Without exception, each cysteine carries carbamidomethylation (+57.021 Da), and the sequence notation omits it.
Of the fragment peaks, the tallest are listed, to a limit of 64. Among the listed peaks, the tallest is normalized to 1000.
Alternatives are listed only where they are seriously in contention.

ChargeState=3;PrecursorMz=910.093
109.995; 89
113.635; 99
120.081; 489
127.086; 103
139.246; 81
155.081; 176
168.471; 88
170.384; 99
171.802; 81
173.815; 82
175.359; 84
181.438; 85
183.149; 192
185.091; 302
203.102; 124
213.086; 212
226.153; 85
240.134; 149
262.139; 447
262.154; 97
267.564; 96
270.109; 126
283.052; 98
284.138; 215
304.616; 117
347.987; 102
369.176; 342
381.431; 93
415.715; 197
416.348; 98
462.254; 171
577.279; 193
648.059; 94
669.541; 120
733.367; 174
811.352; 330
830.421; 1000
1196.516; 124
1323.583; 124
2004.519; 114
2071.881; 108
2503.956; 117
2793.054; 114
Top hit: DPDSPWINVDGPLTEDFPGVDTVDK (0.90)
Modifications: none
Molecular formula: C121H178N28O44
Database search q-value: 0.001
Measured neutral mass: 2727.257 Da
Fragment matches:
ion	m/z
y2	262.139
y4	462.254
y5	577.279
y7	733.367
y8	830.421
y8(2+)	415.715
b2	213.086
b7	811.352
b11	1196.516
a2	185.091
int(GP-28)	127.086
int(GP)	155.081
int(DGP)	270.109
int(PW)	284.138
int(VDGP)	369.176
immonium F	120.081

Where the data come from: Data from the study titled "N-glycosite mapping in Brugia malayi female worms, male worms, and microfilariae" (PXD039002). Derived from Brugia malayi. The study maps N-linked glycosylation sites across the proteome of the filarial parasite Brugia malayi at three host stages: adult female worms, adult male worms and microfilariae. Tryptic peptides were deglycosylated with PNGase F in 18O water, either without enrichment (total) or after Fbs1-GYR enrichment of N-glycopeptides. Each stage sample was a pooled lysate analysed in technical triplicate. Experimental condition: material: whole worms; time: adult female; treatment: PNGase F deglycosylation in 18O water; extract: total tryptic peptides (no enrichment). Digestion enzyme: trypsin. Recorded with HCD fragmentation (instrument: Q Exactive).